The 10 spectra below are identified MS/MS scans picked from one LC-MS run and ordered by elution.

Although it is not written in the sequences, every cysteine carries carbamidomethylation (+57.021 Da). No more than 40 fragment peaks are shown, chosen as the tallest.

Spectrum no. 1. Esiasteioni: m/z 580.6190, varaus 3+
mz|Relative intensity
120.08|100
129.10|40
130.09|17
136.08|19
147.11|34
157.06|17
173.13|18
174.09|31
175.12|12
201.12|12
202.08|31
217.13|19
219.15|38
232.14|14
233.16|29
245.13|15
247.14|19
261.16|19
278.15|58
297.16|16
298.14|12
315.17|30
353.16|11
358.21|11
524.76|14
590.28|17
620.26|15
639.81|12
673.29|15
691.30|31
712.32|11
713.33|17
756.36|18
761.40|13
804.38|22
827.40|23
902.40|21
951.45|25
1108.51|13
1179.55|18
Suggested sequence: NSLFVASGHASLYDMK
Estimated confidence: almost certain
Could also be: n/a
Molecular formula: C77H118N20O24S
Calculated mass: 1738.8349 Da
Residues whose order the peaks leave open: N1-S2, S7-H9, S11-D14
Labelled peaks:
mz,ion
147.11,y1
278.15,y2
756.36,y6
827.40,y7
1108.51,y10
1179.55,y11
590.28,y11^2
639.81,y12^2
202.08,b2
315.17,b3
129.10,y1-18
130.09,y1-17
297.16,b3-18
298.14,b3-17
174.09,a2
173.13,SL-28 internal
201.12,SL internal
219.15,FV-28 internal
233.16,LF-28 internal
247.14,FV internal
261.16,LF internal
353.16,ASGH internal
120.08,imm(F)
136.08,imm(Y)

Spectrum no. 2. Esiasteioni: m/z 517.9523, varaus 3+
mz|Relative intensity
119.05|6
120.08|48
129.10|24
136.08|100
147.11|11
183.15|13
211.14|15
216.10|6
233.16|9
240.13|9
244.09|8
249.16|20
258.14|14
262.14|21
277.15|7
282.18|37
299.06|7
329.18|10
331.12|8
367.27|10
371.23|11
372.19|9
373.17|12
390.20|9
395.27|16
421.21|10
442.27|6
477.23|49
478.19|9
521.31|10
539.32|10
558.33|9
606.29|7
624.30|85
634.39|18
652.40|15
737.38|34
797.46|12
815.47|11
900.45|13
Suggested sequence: EKPLALYIFSQDK
Estimated confidence: almost certain
Could also be: n/a
Molecular formula: C73H114N16O21
Calculated mass: 1550.8344 Da
Residues whose order the peaks leave open: E1-K2, P3-A5
Labelled peaks:
mz,ion
147.11,y1
262.14,y2
390.20,y3
477.23,y4
624.30,y5
737.38,y6
900.45,y7
258.14,b2
539.32,b5
652.40,b6
815.47,b7
129.10,y1-18
372.19,y3-18
373.17,y3-17
606.29,y5-18
240.13,b2-18
521.31,b5-18
634.39,b6-18
797.46,b7-18
183.15,PL-28 internal
211.14,PL internal
216.10,SQ internal
244.09,QD internal
249.16,LY-28 internal
277.15,LY internal
282.18,PLA internal
331.12,SQD internal
395.27,PLAL internal
478.19,FSQD internal
558.33,PLALY internal
120.08,imm(F)
136.08,imm(Y)

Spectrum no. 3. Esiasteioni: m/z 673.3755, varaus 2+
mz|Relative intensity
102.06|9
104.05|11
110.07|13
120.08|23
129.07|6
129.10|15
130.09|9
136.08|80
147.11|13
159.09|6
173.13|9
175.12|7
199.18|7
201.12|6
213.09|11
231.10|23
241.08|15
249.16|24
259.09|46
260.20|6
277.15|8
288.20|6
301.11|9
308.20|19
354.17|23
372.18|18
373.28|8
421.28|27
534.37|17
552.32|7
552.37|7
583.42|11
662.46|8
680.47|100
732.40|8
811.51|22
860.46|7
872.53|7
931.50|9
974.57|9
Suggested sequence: EELYMPPIIIK
Estimated confidence: almost certain
Could also be: n/a
Molecular formula: C64H104N12O17S
Calculated mass: 1344.7363 Da
Residues whose order the peaks leave open: P7-I8
Labelled peaks:
mz,ion
147.11,y1
260.20,y2
373.28,y3
583.42,y5
680.47,y6
811.51,y7
974.57,y8
259.09,b2
372.18,b3
129.10,y1-18
130.09,y1-17
241.08,b2-18
354.17,b3-18
102.06,a1
231.10,a2
249.16,LY-28 internal
277.15,LY internal
308.20,PPI internal
421.28,PPII internal
534.37,PPIII internal
104.05,imm(M)
136.08,imm(Y)

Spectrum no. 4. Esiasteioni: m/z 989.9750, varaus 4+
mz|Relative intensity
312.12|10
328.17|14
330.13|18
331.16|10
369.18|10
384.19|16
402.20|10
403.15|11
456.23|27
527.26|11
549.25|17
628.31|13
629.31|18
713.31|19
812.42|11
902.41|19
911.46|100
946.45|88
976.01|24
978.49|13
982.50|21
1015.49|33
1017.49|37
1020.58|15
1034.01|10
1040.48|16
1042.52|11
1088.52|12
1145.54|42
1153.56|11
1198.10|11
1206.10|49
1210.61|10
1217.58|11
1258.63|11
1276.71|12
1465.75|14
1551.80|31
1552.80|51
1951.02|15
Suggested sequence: VASELESEGLMAEEAPMVQAQQQELLGAAPGKDEADSK
Estimated confidence: highly likely
Could also be: n/a
Molecular formula: C165H270N44O64S2
Calculated mass: 3955.8667 Da
Residues whose order the peaks leave open: V1-E6, S7-G9, M11-A12, E13-A15, P16-V18, A20-L25, P30-D33, E34-K38
Labelled peaks:
mz,ion
549.25,y5
946.45,y9
1017.49,y10
1088.52,y11
1145.54,y12
1258.63,y13
978.49,y19^2
1042.52,y20^2
1206.10,y23^2
629.31,b6
902.41,b9
1015.49,b10
1217.58,b12
331.16,y3-18
402.20,y4-18
1034.01,y20-17^2
369.18,b4-18
312.12,AEE-18 internal
328.17,PMV internal
330.13,AEE internal
403.15,ESEG internal
456.23,PMVQ internal
527.26,PMVQA internal

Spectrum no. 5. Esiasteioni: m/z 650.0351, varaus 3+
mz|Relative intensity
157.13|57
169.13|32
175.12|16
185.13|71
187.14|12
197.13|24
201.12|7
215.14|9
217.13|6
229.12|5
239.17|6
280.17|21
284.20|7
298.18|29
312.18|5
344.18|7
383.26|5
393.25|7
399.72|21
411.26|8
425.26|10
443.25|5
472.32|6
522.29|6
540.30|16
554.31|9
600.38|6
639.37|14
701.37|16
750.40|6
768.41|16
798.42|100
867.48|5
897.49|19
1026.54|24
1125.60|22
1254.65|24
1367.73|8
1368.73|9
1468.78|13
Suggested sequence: ALVPVTIEVEVPFELHR
Estimated confidence: almost certain
Could also be: n/a
Molecular formula: C91H146N22O25
Calculated mass: 1947.0829 Da
Residues whose order the peaks leave open: A1-L2, P4-V5
Labelled peaks:
mz,ion
175.12,y1
312.18,y2
425.26,y3
554.31,y4
701.37,y5
798.42,y6
399.72,y6^2
897.49,y7
1026.54,y8
1125.60,y9
1254.65,y10
1367.73,y11
1468.78,y12
185.13,b2
284.20,b3
157.13,a2
169.13,VP-28 internal
187.14,TI-28 internal
197.13,VP internal
201.12,VT internal
215.14,TI internal
229.12,EV internal
280.17,PVT-18 internal
298.18,PVT internal
344.18,TIE internal
411.26,PVTI internal
443.25,VTIE internal
540.30,PVTIE internal
639.37,PVTIEV internal
1368.73,y11 13C

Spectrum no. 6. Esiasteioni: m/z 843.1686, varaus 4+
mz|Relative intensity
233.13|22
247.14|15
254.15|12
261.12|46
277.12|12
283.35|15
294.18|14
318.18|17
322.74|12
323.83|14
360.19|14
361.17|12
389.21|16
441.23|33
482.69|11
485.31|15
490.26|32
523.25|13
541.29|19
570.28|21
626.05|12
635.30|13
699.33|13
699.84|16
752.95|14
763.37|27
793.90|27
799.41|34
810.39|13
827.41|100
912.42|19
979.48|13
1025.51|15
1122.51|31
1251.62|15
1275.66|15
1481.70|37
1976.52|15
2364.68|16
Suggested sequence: RQQQQSAPTLEEFVFVPYVETECLTANGK
Estimated confidence: highly likely
Could also be: n/a
Molecular formula: C148H229N39O49S
Calculated mass: 3368.6347 Da
Residues whose order the peaks leave open: R1-Q4, Q5-A7, P8-T9, L10-V16, P17-V19, E20-E22, C23-L24, N27-K29
Labelled peaks:
mz,ion
318.18,y3
389.21,y4
490.26,y5
763.37,y7
1122.51,y10
1481.70,y13
541.29,b4
827.41,b7
1025.51,b9
810.39,b7-17
799.41,a7
360.19,VPY internal
441.23,PTLE internal
523.25,EFVF internal
570.28,PTLEE internal

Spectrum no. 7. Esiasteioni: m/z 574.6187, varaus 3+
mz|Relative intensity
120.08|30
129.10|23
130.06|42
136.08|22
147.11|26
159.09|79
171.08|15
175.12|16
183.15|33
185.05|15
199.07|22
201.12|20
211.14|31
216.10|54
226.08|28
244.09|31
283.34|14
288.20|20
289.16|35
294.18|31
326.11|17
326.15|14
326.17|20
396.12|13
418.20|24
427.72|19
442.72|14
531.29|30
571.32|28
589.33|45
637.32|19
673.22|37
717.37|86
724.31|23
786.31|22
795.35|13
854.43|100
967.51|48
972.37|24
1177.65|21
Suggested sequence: NEWDPLLHWIENR
Estimated confidence: almost certain
Could also be: n/a
Molecular formula: C79H112N22O22
Calculated mass: 1720.8322 Da
Residues whose order the peaks leave open: N1-E2, W3-D4, P5-L6
Labelled peaks:
mz,ion
175.12,y1
289.16,y2
418.20,y3
531.29,y4
717.37,y5
854.43,y6
427.72,y6^2
967.51,y7
1177.65,y9
589.33,y9^2
244.09,b2
226.08,b2-18
216.10,a2
183.15,PL-28 internal
211.14,PL internal
326.17,DPL internal
159.09,imm(W)

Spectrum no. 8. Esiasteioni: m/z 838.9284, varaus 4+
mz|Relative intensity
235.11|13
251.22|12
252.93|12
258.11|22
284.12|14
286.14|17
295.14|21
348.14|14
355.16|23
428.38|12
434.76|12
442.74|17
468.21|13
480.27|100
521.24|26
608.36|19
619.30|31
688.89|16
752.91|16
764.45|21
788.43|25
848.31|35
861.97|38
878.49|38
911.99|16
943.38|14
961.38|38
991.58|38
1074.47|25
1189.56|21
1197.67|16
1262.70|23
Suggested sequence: EGAMAESGDIILSGAEVFAELGDVINGVKPAHR
Estimated confidence: highly likely
Could also be: n/a
Molecular formula: C145H234N40O49S
Calculated mass: 3351.6769 Da
Residues whose order the peaks leave open: E1-A3, M4-D9, L12-V17, E20-L21, G22-V24, G27-V28, P30-R33
Labelled peaks:
mz,ion
480.27,y4
608.36,y5
764.45,y7
878.49,y8
991.58,y9
1262.70,y12
752.91,y14^2
788.43,y15^2
861.97,y16^2
258.11,b3
848.31,b9
961.38,b10
1074.47,b11
943.38,b10-18
286.14,GDI internal

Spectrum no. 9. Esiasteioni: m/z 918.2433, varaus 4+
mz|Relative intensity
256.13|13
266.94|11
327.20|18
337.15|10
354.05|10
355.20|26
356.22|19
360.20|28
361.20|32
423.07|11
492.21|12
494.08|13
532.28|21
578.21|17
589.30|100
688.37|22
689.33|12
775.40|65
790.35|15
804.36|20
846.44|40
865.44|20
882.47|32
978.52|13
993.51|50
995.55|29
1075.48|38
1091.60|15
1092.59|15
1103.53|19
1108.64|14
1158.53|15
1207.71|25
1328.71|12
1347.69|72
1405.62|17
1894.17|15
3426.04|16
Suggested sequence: LLELGGNNAIIVFEDADLNLVVPSAVFASVGTAGQR
Estimated confidence: highly likely
Could also be: n/a
Molecular formula: C164H265N43O52
Calculated mass: 3668.9414 Da
Residues whose order the peaks leave open: L1-E3, L4-A9, F13-V22, P23-A25, T32-A33, G34-R36
Labelled peaks:
mz,ion
360.20,y3
532.28,y5
589.30,y6
688.37,y7
775.40,y8
846.44,y9
993.51,y10
1092.59,y11
1347.69,y14
356.22,b3
882.47,b9
995.55,b10
1108.64,b11
1207.71,b12
865.44,b9-17
978.52,b10-17
1091.60,b11-17
256.13,PSA internal
327.20,NLV internal
355.20,VPSA internal

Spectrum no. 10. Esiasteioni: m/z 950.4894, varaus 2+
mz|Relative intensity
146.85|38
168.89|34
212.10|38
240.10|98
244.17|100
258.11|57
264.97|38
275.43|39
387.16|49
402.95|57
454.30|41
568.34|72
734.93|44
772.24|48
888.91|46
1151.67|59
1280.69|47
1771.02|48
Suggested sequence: [Acetyl]-AGSFSQELEDLLNPLPK
Estimated confidence: highly likely
Could also be: n/a
Molecular formula: C85H134N20O29
Calculated mass: 1898.9626 Da
Residues whose order the peaks leave open: A1-S3, F4-Q6, L8-L12, P14-L15, P16-K17
Labelled peaks:
mz,ion
244.17,y2
454.30,y4
568.34,y5
1151.67,y10
1280.69,y11
258.11,b3
240.10,b3-18
387.16,b4-18
212.10,NP internal

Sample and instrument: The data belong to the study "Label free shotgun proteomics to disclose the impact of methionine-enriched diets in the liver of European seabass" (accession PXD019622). Derived from Dicentrarchus labrax. Peptides were produced with trypsin as the protease. Instrument | Q Exactive.